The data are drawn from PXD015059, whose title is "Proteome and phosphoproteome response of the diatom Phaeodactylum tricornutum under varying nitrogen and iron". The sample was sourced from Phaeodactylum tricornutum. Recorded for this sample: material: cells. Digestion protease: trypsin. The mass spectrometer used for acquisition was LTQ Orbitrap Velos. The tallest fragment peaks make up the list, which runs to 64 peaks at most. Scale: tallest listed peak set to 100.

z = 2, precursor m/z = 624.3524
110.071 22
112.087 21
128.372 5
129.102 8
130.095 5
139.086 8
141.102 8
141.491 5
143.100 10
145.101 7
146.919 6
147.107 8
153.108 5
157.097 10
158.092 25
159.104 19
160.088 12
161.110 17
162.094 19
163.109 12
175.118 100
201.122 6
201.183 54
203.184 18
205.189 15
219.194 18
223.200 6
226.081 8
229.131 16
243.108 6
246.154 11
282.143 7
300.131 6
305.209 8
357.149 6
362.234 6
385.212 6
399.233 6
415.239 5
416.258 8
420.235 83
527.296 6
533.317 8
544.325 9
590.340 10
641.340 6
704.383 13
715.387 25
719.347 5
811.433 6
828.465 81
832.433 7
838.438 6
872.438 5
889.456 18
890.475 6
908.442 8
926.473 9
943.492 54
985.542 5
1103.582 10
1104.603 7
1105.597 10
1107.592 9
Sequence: [+304.2054]-DLGNQGLAR
Reliability: firm, 99%
PTMs: an iTRAQ 8-plex tag on the N-terminus | Molecular formula: C45[13C]7H90N17[15N]O17 | Calculated monoisotopic mass: 1246.6937 Da | Error: -2.7 ppm | Share of listed intensity explained: 51% | Cleavages seen: 8 of 8 | Observed mass: 1246.690 Da | Order taken from the database: none
Fragment ions:
* 175.118 = y1
* 420.235 = b1
* 828.465 = y8
* 158.092 = y1-NH3
* 715.387 = y7
* 112.087 = R-NH3 immonium
* 889.456 = b6
* 229.131 = y2-NH3
* 704.383 = b4
* 246.154 = y2
* 590.340 = b3
* 544.325 = y5
* 533.317 = b2
* 416.258 = y4
* 305.209 = whole tag
* 832.433 = b5
* 811.433 = y8-NH3
* 357.149 = internal GNQG
* 243.108 = internal NQ
* 399.233 = y4-NH3
* 641.340 = y6-NH3
* 527.296 = y5-NH3
* 872.438 = b6-NH3